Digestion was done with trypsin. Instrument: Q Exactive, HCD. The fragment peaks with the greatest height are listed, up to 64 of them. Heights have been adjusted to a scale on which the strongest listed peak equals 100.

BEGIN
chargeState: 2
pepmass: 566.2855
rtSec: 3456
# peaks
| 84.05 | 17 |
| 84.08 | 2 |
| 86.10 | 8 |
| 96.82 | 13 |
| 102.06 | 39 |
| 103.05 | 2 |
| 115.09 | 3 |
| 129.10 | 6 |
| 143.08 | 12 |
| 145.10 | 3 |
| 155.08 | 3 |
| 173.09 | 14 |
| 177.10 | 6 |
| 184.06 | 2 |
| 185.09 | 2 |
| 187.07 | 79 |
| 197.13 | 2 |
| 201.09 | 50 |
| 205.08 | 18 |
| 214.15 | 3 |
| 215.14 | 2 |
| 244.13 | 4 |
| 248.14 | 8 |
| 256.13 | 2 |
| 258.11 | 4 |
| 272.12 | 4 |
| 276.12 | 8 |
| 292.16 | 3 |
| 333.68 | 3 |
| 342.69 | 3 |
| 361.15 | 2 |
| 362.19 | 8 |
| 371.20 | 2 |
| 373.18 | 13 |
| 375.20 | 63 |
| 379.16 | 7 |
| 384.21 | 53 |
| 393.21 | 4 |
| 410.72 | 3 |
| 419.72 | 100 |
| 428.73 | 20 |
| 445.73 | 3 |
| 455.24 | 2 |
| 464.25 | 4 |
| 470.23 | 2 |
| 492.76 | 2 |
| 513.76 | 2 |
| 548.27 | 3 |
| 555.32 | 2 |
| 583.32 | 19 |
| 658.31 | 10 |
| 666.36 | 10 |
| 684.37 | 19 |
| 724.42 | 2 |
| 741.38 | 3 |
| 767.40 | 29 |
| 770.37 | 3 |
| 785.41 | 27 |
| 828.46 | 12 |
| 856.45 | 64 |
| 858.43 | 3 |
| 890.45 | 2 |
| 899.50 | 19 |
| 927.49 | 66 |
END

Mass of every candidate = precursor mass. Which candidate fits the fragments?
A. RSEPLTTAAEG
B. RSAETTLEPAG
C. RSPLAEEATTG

Candidate A, RSEPLTTAAEG.

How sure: very strong, 99%
Marked peaks:
immonium E-H2O	84.05
immonium L/I	86.10
immonium E	102.06
AA-CO internal	115.09
AA internal	143.08
TA-CO internal	145.10
TA-H2O internal	155.08
TA internal	173.09
y2-H2O	187.07
LT-H2O internal	197.13
AE internal	201.09
y2	205.08
LT internal	215.14
TAA internal	244.13
y3-H2O	258.11
AAE internal	272.12
y3	276.12
b5++	292.16
b6-H2O++	333.68
b6++	342.69
b3	373.18
b7-H2O++	384.21
b7++	393.21
b8-H2O++	419.72
b8++	428.73
b9-H2O++	455.24
b9++	464.25
b4	470.23
a5	555.32
b5	583.32
b6-H2O	666.36
b6	684.37
y8-H2O	741.38
b7-H2O	767.40
b7	785.41
a8	828.46
b8	856.45
a9	899.50
b9	927.49